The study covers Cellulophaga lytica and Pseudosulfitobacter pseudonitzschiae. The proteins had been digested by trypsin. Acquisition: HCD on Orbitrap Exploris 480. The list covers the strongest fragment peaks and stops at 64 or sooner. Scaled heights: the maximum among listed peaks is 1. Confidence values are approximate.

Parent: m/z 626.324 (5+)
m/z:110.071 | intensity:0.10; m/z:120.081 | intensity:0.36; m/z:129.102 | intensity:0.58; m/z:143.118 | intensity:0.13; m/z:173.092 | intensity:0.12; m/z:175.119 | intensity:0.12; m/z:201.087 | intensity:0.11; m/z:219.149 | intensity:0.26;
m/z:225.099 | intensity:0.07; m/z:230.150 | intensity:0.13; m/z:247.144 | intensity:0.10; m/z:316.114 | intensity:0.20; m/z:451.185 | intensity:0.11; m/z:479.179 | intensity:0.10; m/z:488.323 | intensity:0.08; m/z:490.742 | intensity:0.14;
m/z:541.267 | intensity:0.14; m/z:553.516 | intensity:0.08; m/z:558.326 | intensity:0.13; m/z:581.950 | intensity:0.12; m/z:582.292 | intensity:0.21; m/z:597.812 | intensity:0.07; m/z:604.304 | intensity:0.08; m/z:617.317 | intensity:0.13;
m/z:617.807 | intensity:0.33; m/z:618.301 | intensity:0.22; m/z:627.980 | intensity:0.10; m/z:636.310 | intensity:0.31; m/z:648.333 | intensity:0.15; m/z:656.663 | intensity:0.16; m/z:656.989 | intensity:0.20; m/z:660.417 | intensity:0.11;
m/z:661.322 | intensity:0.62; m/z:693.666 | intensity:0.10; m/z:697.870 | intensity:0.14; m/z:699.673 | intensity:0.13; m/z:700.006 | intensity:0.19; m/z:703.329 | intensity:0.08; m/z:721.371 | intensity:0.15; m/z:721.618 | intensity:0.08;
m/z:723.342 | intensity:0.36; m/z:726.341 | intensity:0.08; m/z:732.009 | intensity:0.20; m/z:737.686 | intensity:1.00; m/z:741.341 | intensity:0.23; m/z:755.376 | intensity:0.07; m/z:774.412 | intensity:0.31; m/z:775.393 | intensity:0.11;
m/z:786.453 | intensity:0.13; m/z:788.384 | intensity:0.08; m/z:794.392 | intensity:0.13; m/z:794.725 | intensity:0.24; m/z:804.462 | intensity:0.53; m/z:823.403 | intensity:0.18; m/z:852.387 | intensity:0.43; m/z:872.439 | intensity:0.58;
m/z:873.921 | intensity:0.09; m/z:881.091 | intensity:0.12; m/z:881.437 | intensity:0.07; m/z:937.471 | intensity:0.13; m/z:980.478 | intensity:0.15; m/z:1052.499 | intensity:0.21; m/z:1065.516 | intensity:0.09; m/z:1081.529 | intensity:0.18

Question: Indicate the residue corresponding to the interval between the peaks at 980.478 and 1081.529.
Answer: Taking the difference yields 101.051, in agreement with threonine (T), residue mass 101.048.

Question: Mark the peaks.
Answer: H immonium = 110.071, F immonium = 120.081, TA internal = 173.092, y1 = 175.119, a2 = 219.149, SH internal = 225.099, TK internal = 230.150, b2 = 247.144, b4 = 488.323, y8²⁺ = 490.742, y9²⁺ = 541.267, y10²⁺ = 597.812, y5-H2O = 618.301, y5 = 636.310, y11²⁺ = 648.333, y17³⁺ = 656.663, b6 = 660.417, y12²⁺ = 697.870, y18³⁺ = 699.673, y18³⁺ iso1 = 700.006, y6 = 723.342, y19³⁺ = 737.686, y13²⁺ = 755.376, b8-H2O = 786.453, y21³⁺ = 794.392, y21³⁺ iso1 = 794.725, b8 = 804.462, y22³⁺ = 823.403, y7 = 852.387, y15²⁺ = 872.439, y8 = 980.478, y9 = 1081.529

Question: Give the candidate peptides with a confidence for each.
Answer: FVKITASGINESHPHDVTITKESPNYSR, 99%

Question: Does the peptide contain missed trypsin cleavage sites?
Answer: It contains 2, located after K3 and K21.